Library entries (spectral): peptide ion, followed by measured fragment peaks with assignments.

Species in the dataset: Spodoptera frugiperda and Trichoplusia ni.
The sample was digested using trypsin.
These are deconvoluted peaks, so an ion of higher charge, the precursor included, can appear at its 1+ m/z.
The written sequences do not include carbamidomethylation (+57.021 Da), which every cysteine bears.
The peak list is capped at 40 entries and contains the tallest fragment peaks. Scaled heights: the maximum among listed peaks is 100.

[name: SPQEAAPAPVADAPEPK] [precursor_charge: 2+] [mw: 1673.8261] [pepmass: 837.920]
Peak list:
115.087 ... 6.3; 157.097 ... 18.4 "a2"; 185.092 ... 13.2 "b2"; 226.118 ... 32.8 "internal PQ"; 226.153 ... 6.9 "y2-H2O"; 244.165 ... 44.9 "y2"; 258.108 ... 10.8 "internal QE"; 278.114 ... 7.1; 295.140 ... 15.5 "b3-H2O"; 312.118 ... 9.6
313.151 ... 12.6 "b3"; 329.145 ... 11.0 "internal QEA"; 355.160 ... 30.8 "internal PQE"; 383.192 ... 13.2 "internal PVAD"; 426.197 ... 14.9 "internal PQEA"; 442.193 ... 26.4 "b4"; 454.228 ... 9.5 "internal PVADA"; 468.208 ... 8.6; 470.260 ... 36.5 "y4"; 478.192 ... 7.1
485.236 ... 8.0 "a5"; 495.216 ... 11.0 "b5-H2O"; 513.230 ... 27.1 "b5"; 539.246 ... 7.9; 541.298 ... 43.6 "y5"; 551.283 ... 8.8 "internal PAPVAD"; 556.272 ... 6.5 "a6"; 566.254 ... 16.1 "b6-H2O"; 584.267 ... 14.2 "b6"; 622.318 ... 13.0
656.323 ... 9.4 "y6"; 680.323 ... 7.5; 727.361 ... 11.7 "y7"; 848.414 ... 10.6; 923.482 ... 37.5 "y9"; 994.518 ... 7.2 "y10"; 1091.572 ... 100.0 "y11"; 1162.609 ... 25.9 "y12"; 1233.646 ... 16.1 "y13"; 1362.689 ... 7.1 "y14"
$$$$
Confidence in the match: 99%

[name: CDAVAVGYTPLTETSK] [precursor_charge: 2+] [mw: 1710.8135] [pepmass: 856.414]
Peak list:
133.043 ... 10.8 "a1"; 147.113 ... 6.2 "y1"; 169.133 ... 26.9; 171.113 ... 7.6 "internal AV"; 183.149 ... 6.3 "internal PL-CO"; 185.056 ... 5.2; 197.128 ... 16.3; 199.108 ... 5.6 "internal TP"; 211.144 ... 6.7 "internal PL"; 229.118 ... 11.9
276.064 ... 41.1 "b2"; 280.166 ... 5.4; 284.160 ... 8.4; 286.141 ... 8.4 "internal DAV"; 294.181 ... 5.0 "internal TPL-H2O"; 312.191 ... 5.6 "internal TPL"; 335.192 ... 8.3 "y3"; 347.101 ... 100.0 "b3"; 357.178 ... 8.0 "internal DAVA"; 357.249 ... 12.7
367.198 ... 8.3; 385.209 ... 5.6; 418.135 ... 5.5; 418.178 ... 7.7 "a4"; 446.170 ... 14.6 "b4"; 458.299 ... 7.3; 464.237 ... 6.0 "y4"; 517.205 ... 10.4 "b5"; 565.282 ... 14.0 "y5"; 624.299 ... 6.2
757.409 ... 5.3 "y7-H2O"; 775.419 ... 35.5 "y7"; 876.467 ... 8.7 "y8"; 998.551 ... 40.3; 1096.551 ... 23.2 "y10"; 1099.597 ... 7.5; 1186.632 ... 19.8; 1195.620 ... 10.0 "y11"; 1266.657 ... 12.4 "y12"; 1382.756 ... 5.4
$$$$
Confidence in the match: 99%

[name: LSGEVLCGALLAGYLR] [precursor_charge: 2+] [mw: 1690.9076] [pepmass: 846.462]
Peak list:
120.081 ... 7.5; 129.102 ... 5.5; 145.061 ... 6.1 "internal SG"; 147.113 ... 6.2; 173.129 ... 7.4 "a2"; 175.119 ... 20.3 "y1"; 183.113 ... 6.3 "b2-H2O"; 187.071 ... 16.0 "internal GE"; 201.124 ... 17.7 "b2"; 221.129 ... 6.9
229.118 ... 11.7 "internal EV"; 240.134 ... 14.3 "b3-H2O"; 258.145 ... 8.2 "b3"; 272.172 ... 10.4; 274.102 ... 32.3 "internal SGE"; 286.140 ... 19.2 "internal GEV"; 288.203 ... 5.7 "y2"; 289.096 ... 6.0 "internal CGA"; 345.177 ... 7.3; 355.162 ... 7.8
359.193 ... 12.1 "a4"; 369.177 ... 7.5 "b4-H2O"; 373.172 ... 24.8 "internal SGEV"; 387.188 ... 24.3 "b4"; 402.181 ... 5.8 "internal LCGA"; 441.236 ... 9.0; 458.261 ... 11.4 "a5"; 468.246 ... 8.2 "b5-H2O"; 486.258 ... 15.8 "b5"; 508.288 ... 17.3 "y4"
579.325 ... 24.0 "y5"; 692.409 ... 20.9 "y6"; 795.363 ... 5.7; 805.495 ... 20.3 "y7"; 876.530 ... 11.4 "y8"; 933.552 ... 63.2 "y9"; 1093.582 ... 100.0 "y10"; 1206.667 ... 83.4 "y11"; 1305.735 ... 24.5 "y12"; 2027.956 ... 5.8
$$$$
Confidence in the match: 99%

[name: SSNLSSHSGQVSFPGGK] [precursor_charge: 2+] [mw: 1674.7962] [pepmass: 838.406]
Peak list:
110.072 ... 8.8 "imm H"; 120.081 ... 7.3 "imm F"; 129.102 ... 23.9 "y1-H2O"; 147.113 ... 7.5 "y1"; 183.149 ... 16.7; 186.124 ... 4.7 "y2-H2O"; 204.134 ... 14.5 "y2"; 211.144 ... 6.0; 212.103 ... 7.1 "internal PGG"; 225.098 ... 4.6 "internal SH"
227.102 ... 6.0; 230.113 ... 5.4; 251.150 ... 5.4; 261.156 ... 15.7 "y3"; 289.114 ... 10.7 "b3"; 340.196 ... 10.6 "y4-H2O"; 358.208 ... 100.0 "y4"; 373.207 ... 16.0; 402.199 ... 4.6 "b4"; 592.310 ... 9.2 "y6"
685.328 ... 5.4 "a7"; 713.324 ... 5.4 "b7"; 800.354 ... 7.9 "b8"; 876.458 ... 5.0 "y9"; 963.489 ... 9.7 "y10"; 985.433 ... 11.6 "b10"; 1008.542 ... 9.8; 1054.544 ... 6.7; 1084.500 ... 9.1 "b11"; 1100.549 ... 10.0 "y11"
1121.493 ... 5.9; 1153.525 ... 11.4 "b12-H2O"; 1171.532 ... 5.2 "b12"; 1187.579 ... 7.9 "y12"; 1250.537 ... 7.2; 1274.611 ... 10.5 "y13"; 1300.591 ... 8.9 "b13-H2O"; 1318.605 ... 6.1 "b13"; 1460.673 ... 5.0; 1676.806 ... 8.0
$$$$
Confidence in the match: 99%

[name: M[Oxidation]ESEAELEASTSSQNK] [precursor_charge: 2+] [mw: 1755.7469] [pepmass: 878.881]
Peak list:
112.051 ... 18.1; 129.102 ... 16.9 "y1-H2O"; 136.062 ... 34.7; 185.056 ... 10.2; 185.092 ... 17.3; 195.076 ... 11.9; 201.087 ... 16.1 "internal EA"; 213.087 ... 16.1 "b2-CH4SO"; 217.082 ... 10.5 "internal ES"; 249.090 ... 49.4 "a2"
259.075 ... 46.3 "b2-H2O"; 261.156 ... 29.3 "y2"; 277.085 ... 100.0 "b2"; 288.119 ... 16.6 "internal SEA"; 300.120 ... 11.1 "b3-CH4SO"; 346.106 ... 18.1 "b3-H2O"; 364.117 ... 31.1 "b3"; 372.190 ... 12.0 "y3-NH3"; 389.214 ... 8.3 "y3"; 399.151 ... 11.9
417.162 ... 13.4 "internal ESEA"; 475.148 ... 18.2 "b4-H2O"; 476.248 ... 29.9 "y4"; 493.158 ... 15.7 "b4"; 500.198 ... 10.4 "b5-CH4SO"; 563.279 ... 32.3 "y5"; 564.196 ... 12.0 "b5"; 664.327 ... 33.5 "y6"; 693.235 ... 8.6 "b6"; 751.358 ... 53.8 "y7"
814.398 ... 10.6; 822.395 ... 68.3 "y8"; 933.426 ... 17.2 "y9-H2O"; 951.437 ... 57.8 "y9"; 1064.521 ... 58.0 "y10"; 1175.551 ... 11.3 "y11-H2O"; 1193.563 ... 41.2 "y11"; 1264.603 ... 38.1 "y12"; 1393.641 ... 16.7 "y13"; 1480.679 ... 25.9 "y14"
$$$$
Confidence in the match: 99%